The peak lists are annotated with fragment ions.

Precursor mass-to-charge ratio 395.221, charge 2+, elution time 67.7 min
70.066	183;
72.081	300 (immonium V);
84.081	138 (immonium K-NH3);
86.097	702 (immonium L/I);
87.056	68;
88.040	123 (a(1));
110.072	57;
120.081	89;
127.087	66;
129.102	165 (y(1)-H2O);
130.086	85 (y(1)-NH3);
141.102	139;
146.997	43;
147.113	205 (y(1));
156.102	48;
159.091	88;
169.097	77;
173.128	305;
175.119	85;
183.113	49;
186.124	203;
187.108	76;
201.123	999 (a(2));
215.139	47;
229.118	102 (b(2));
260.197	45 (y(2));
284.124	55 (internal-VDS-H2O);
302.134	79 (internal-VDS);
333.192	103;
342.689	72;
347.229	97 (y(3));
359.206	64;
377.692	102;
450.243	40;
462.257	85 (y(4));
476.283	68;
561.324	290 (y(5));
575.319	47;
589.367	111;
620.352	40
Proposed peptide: DIVDSIK
Match confidence: probable
PTMs: none
Molecular formula: C34H60N8O13
Calculated monoisotopic mass: 788.4280 Da

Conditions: Species listed for the study: Homo sapiens and Mus musculus. The digestion used trypsin. Data acquired on Q Exactive.